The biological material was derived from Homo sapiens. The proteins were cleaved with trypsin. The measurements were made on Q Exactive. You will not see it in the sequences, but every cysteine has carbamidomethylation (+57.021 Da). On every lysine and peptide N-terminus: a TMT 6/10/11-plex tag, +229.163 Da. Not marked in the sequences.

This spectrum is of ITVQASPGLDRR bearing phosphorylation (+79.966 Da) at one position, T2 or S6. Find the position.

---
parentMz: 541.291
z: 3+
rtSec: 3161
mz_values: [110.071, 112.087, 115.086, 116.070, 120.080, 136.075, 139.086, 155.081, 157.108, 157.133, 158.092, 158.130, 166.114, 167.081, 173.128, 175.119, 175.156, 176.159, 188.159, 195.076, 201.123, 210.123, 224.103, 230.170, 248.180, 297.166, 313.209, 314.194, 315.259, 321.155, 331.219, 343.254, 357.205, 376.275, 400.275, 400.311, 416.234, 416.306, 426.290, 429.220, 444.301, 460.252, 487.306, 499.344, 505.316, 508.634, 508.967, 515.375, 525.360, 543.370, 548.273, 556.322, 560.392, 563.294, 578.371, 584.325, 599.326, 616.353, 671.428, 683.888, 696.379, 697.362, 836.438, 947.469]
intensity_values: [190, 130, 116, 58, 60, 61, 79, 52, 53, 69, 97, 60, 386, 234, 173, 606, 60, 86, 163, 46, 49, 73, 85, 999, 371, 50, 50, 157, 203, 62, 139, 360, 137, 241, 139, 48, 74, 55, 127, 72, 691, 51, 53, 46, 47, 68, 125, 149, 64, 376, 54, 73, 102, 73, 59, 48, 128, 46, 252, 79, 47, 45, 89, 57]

The residue carrying it is S6: ITVQAS(ph)PGLDRR. S6 fits b2+ at 444.301, b3+ at 543.370 and b4+ at 671.428; the alternative, T2, fails to.

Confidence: very high, 99%
Fragment annotation:
| m/z | ion |
|---|---|
| 112.087 | imm(R-NH3) |
| 155.081 | int. PG |
| 157.108 | y1-H2O+ |
| 158.092 | y1-NH3+ |
| 166.114 | y2++ |
| 173.128 | int. TV-CO |
| 175.119 | y1+ |
| 201.123 | int. TV |
| 230.170 | intact tag |
| 313.209 | y2-H2O+ |
| 314.194 | y2-NH3+ |
| 315.259 | a1+ |
| 331.219 | y2+ |
| 343.254 | b1+ |
| 357.205 | y6++ |
| 416.306 | a2+ |
| 426.290 | b2-H2O+ |
| 429.220 | y3-NH3+ |
| 444.301 | b2+ |
| 508.634 | p-H3PO4+++ |
| 515.375 | a3+ |
| 525.360 | b3-H2O+ |
| 543.370 | b3+ |
| 599.326 | y5-NH3+ |
| 616.353 | y5+ |
| 671.428 | b4+ |
| 696.379 | y6-NH3+ |